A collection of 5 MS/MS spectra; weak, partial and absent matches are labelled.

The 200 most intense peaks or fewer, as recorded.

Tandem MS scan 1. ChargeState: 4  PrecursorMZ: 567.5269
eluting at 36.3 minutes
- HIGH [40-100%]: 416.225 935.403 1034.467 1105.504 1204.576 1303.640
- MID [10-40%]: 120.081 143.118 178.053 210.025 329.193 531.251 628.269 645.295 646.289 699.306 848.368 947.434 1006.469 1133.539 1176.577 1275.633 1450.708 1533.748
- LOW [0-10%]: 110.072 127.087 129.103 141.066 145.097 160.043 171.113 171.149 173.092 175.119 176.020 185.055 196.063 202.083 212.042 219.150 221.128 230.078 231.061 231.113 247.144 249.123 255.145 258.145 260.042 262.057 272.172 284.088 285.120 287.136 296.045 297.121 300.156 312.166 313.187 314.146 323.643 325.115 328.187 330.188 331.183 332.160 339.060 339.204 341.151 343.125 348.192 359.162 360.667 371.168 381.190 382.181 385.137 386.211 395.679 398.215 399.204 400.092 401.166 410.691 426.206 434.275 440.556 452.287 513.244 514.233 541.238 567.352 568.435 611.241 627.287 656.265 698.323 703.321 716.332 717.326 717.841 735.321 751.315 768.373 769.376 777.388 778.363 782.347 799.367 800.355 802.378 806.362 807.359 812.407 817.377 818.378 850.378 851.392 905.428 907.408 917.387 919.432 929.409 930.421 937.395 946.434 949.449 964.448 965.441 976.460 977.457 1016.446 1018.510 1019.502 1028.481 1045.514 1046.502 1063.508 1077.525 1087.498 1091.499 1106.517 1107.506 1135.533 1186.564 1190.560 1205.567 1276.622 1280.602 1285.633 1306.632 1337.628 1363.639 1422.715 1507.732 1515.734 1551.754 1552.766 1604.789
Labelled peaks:
mz,ion
175.12,y1
272.17,y2
329.19,y3
416.23,y4
531.25,y5
645.30,y6
716.33,y7
817.38,y8
964.45,y9
1063.51,y10
171.11,b2
258.15,b3
768.37,b7
905.43,b8
976.46,b9
1105.50,b10
1204.58,b11
1303.64,b12
1450.71,b13
1551.75,b14
698.32,b20^3+
255.15,y2-17
312.17,y3-17
398.22,y4-18
513.24,y5-18
627.29,y6-18
628.27,y6-17
314.15,y6-18^2+
699.31,y7-17
799.37,y8-18
800.36,y8-17
946.43,y9-18
1045.51,y10-18
1087.50,b10-18
1186.56,b11-18
1285.63,b12-18
1533.75,b14-18
1604.79,b15-18
143.12,a2
1176.58,a11
1422.72,a13
145.10,int TA-28
173.09,int TA
202.08,int ND-28
219.15,int VF-28
221.13,int FT-28
230.08,int ND
231.11,int FT-18
247.14,int VF
249.12,int FT
287.14,int TAN
300.16,int AEV
328.19,int EVV
332.16,int SPF
348.19,int VFT
110.07,immonium H
120.08,immonium F
769.38,b7 isotope
818.38,y8 isotope
977.46,b9 isotope
1106.52,b10 isotope
1552.77,b14 isotope
Possible peptides: {"GISPFHEHAEVVFTANDSGPR": "99%"}
Modified residues: none | Species: Homo sapiens

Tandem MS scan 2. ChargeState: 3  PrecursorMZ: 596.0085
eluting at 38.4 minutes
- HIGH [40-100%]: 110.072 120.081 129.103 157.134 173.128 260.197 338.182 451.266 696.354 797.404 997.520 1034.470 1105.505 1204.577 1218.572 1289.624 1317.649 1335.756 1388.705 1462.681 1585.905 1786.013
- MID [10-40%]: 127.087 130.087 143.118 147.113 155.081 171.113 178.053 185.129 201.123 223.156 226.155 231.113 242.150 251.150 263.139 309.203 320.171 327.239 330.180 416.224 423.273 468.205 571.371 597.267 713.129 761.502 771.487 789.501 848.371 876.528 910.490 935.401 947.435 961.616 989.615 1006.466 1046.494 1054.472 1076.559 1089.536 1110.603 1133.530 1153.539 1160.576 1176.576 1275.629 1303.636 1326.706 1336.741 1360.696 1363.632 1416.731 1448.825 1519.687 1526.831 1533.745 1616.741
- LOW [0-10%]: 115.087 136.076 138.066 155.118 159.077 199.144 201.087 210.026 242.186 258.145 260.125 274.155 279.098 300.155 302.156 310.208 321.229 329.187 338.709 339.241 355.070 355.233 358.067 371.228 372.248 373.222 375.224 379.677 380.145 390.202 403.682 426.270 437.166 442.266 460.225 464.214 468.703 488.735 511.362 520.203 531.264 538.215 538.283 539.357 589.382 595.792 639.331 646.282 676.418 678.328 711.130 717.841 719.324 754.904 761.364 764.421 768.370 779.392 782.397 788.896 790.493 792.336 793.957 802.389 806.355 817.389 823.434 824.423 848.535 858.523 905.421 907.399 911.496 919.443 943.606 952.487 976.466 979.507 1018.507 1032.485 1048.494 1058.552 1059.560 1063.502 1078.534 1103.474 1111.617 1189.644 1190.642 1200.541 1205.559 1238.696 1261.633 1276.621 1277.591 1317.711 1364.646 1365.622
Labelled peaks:
mz,ion
147.11,y1
260.20,y2
375.22,y3
538.28,y4
639.33,y5
320.17,y5^2+
696.35,y6
797.40,y7
910.49,y8
997.52,y9
1110.60,y10
1238.70,y11
1335.76,y12
1448.83,y13
1585.91,y14
201.12,b2
338.18,b3
451.27,b4
676.42,b6
338.71,b6^2+
789.50,b7
876.53,b8
989.62,b9
1526.83,b14
129.10,y1-18
130.09,y1-17
242.19,y2-18
779.39,y7-18
390.20,y7-18^2+
979.51,y9-18
771.49,b7-18
858.52,b8-18
754.90,b14-18^2+
173.13,a2
423.27,a4
761.50,a7
848.54,a8
961.62,a9
1786.01,parent
260.13,int TGT
339.24,int LPK
380.15,int TYD
426.27,int PKLS
437.17,int GTYD
539.36,int PKLSI
110.07,immonium H
136.08,immonium Y
911.50,y8 isotope
Possible peptides: {"SLHLPKLSITGTYDLK": "99%"}
Modified residues: none | Species: Homo sapiens

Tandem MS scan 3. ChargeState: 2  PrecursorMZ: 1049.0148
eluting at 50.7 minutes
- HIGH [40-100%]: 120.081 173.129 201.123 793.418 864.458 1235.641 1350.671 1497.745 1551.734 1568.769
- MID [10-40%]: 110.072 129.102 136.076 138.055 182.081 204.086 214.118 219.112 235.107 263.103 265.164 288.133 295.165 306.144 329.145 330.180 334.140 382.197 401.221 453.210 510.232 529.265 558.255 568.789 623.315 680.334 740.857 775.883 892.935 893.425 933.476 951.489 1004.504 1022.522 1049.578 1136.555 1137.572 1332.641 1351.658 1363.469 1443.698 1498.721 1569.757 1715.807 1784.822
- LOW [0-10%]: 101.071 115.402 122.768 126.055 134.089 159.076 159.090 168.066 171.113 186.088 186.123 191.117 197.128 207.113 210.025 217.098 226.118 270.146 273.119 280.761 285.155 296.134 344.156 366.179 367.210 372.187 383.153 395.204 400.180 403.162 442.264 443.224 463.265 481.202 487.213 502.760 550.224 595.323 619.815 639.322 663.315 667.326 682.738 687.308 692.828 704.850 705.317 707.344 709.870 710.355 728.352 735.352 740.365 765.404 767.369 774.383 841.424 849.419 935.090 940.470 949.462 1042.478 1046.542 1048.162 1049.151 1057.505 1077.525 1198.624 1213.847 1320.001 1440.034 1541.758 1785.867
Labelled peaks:
mz,ion
182.08,y1
295.17,y2
382.20,y3
529.27,y4
159.08,b2
296.13,b3
395.20,b4
510.23,b5
623.32,b6
680.33,b7
793.42,b8
864.46,b9
951.49,b10
1022.52,b11
568.79,b12^2+
1235.64,b13
1350.67,b14
1497.75,b15
1568.77,b16
1057.51,y9-18
933.48,b10-18
1004.50,b11-18
502.76,b11-18^2+
1332.64,b14-18
667.33,b14-17^2+
740.37,b15-18^2+
740.86,b15-17^2+
1551.73,b16-17
775.88,b16-18^2+
849.42,b17-18^2+
892.94,b18-18^2+
893.43,b18-17^2+
367.21,a4
595.32,a6
171.11,int LG
173.13,int SL-28
186.09,int AN
186.12,int NV-28
191.12,int FA-28
201.12,int SL
207.11,int FS-28
214.12,int NV
217.10,int FS-18
219.11,int FA
235.11,int FS
263.10,int DF
273.12,int SAN
285.16,int ANV
288.13,int AFS-18
306.14,int AFS
329.15,int NVD
334.14,int DFA
344.16,int ASAN
366.18,int FAF
372.19,int SANV
400.18,int ANVD
453.21,int THVD
110.07,immonium H
120.08,immonium F
136.08,immonium Y
Possible peptides: {"GTHVDLGLASANVDFAFSLY": "99%"}
Modified residues: none | Species: Homo sapiens

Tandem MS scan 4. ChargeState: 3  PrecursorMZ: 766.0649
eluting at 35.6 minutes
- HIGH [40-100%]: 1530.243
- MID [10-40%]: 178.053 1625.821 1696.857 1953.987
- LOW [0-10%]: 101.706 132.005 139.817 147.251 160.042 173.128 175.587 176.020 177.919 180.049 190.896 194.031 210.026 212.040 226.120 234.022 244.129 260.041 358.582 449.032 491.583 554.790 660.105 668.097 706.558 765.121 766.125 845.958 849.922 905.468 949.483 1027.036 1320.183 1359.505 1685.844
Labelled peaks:
mz,ion
1625.82,y14
1696.86,y15
905.47,y16^2+
1953.99,y18
1027.04,y19^2+
244.13,b3
226.12,b3-18
Possible peptides: {"AATVGSLAGQPLQERAQAWGER": "60%"}

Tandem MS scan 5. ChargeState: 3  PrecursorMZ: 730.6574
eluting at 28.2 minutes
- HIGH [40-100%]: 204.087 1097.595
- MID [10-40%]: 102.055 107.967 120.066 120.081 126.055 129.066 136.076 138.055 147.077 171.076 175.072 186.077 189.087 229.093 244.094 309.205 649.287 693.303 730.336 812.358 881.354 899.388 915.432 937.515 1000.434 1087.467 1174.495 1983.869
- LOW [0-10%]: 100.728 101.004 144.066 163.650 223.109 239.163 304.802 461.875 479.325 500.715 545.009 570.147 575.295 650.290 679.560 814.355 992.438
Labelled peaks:
mz,ion
120.07,y1
649.29,y6
812.36,y7
899.39,y8
1000.43,y9
500.72,y9^2+
1087.47,y10
1174.50,y11
175.07,b2
915.43,b8
1983.87,b18
992.44,b18^2+
102.06,y1-18
189.09,y2-18
244.09,b3-18
147.08,a2
120.08,immonium F
136.08,immonium Y
650.29,y6 isotope
Possible peptides: {"SSSYSKQFTSSTSYNRGDST": "99%"}
Modified residues: none | Species: Homo sapiens

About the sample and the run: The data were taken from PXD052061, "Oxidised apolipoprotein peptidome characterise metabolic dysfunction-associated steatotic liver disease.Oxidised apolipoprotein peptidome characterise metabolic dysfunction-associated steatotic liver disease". Organism(s): Homo sapiens. Serum extracted with two acetonitrile-based methods (low molecular weight proteomics with trypsin digestion; endogenous peptidomics); untargeted LC-MS/MS on Q Exactive, label free, analysed with PEAKS. There was no protease digestion in this experiment. Recorded on Q Exactive.